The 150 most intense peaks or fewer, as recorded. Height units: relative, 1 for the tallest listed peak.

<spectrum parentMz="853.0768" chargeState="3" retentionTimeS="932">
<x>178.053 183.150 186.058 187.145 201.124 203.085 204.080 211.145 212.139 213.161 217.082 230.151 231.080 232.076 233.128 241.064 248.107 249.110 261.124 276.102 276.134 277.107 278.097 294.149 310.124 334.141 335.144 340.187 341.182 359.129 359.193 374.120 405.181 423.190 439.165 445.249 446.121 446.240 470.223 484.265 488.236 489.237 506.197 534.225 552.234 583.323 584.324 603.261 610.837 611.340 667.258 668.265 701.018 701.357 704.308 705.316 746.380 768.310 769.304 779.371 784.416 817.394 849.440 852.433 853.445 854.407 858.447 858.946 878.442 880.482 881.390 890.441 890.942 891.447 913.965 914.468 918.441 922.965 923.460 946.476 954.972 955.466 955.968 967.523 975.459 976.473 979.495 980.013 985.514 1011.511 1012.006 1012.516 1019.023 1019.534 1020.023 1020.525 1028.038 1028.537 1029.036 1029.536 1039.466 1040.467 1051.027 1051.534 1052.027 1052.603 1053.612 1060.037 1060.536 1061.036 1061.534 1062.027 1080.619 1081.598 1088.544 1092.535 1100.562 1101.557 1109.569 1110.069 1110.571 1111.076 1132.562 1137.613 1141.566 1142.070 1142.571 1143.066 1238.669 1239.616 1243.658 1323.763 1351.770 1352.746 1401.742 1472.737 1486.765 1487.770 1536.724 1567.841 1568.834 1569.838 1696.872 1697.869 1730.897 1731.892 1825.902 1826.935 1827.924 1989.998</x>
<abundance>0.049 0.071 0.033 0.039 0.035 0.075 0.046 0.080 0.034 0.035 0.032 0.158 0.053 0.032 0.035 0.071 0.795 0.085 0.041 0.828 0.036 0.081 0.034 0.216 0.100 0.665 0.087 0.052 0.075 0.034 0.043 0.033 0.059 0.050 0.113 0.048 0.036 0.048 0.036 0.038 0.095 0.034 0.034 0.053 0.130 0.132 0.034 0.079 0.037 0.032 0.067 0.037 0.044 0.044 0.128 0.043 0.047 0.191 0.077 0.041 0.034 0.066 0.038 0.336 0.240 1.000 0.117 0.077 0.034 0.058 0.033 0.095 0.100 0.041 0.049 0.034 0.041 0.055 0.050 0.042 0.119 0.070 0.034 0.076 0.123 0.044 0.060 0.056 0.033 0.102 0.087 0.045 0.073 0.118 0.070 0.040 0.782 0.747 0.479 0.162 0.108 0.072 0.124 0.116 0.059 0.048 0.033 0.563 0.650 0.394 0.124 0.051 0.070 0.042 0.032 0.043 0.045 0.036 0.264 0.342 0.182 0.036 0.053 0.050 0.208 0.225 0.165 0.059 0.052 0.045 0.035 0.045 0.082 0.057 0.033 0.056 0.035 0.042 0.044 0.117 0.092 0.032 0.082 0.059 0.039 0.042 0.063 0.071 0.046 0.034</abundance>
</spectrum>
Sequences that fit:
1. TC[+71.0371]YPLESRPSLSLGTITDEEM[+15.9949]K (prob. 0.75)
Observed mass: 2556.209 Da
Explained peaks: y2-CH4SO at 230.15, a2 at 248.11, a2 iso1 at 249.11, b2 at 276.10, b2 iso1 at 277.11, y2 at 294.15, PLE internal at 340.19, y3-CH4SO at 359.19, DEE internal at 374.12, y3-H2O at 405.18, y3 at 423.19, b3 at 439.17, y4-CH4SO at 488.24, y4-CH4SO iso1 at 489.24, y4-H2O at 534.23, y4 at 552.23, PLESR internal at 583.32, PLESR internal iso1 at 584.32, y5-CH4SO at 603.26, y5 at 667.26, y5 iso1 at 668.27, y6-CH4SO at 704.31, y6-CH4SO iso1 at 705.32, y6 at 768.31, y7-CH4SO at 817.39, y16-CH4SO++ at 858.45, y16-CH4SO++ iso1 at 858.95, y7 at 881.39, y16++ at 890.44, y16++ iso1 at 890.94, y16++ iso2 at 891.45, y8-CH4SO at 918.44, y17-CH4SO++ at 922.97, y17-CH4SO++ iso1 at 923.46, y17++ at 954.97, y17++ iso1 at 955.47, y17++ iso2 at 955.97, y9-CH4SO at 975.46, y18++ at 1011.51, y18++ iso1 at 1012.01, y18++ iso2 at 1012.52, y19-CH4SO++ at 1028.04, y19-CH4SO++ iso1 at 1028.54, y19-CH4SO++ iso2 at 1029.04, y19-CH4SO++ iso3 at 1029.54, y9 at 1039.47, y9 iso1 at 1040.47, y19-H2O++ at 1051.03, y19-H2O++ iso1 at 1051.53, y19-H2O++ iso2 at 1052.03, y19++ at 1060.04, y19++ iso1 at 1060.54, y19++ iso2 at 1061.04, y19++ iso3 at 1061.53, y10-CH4SO at 1088.54, y20-CH4SO++ at 1109.57, y20-CH4SO++ iso1 at 1110.07, y20-CH4SO++ iso2 at 1110.57, y20-CH4SO++ iso3 at 1111.08, y20++ at 1141.57, y20++ iso1 at 1142.07, y20++ iso2 at 1142.57, y20++ iso3 at 1143.07

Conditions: Source organism: Homo sapiens. The digesting enzyme was trypsin. Setup: Q Exactive HF, HCD.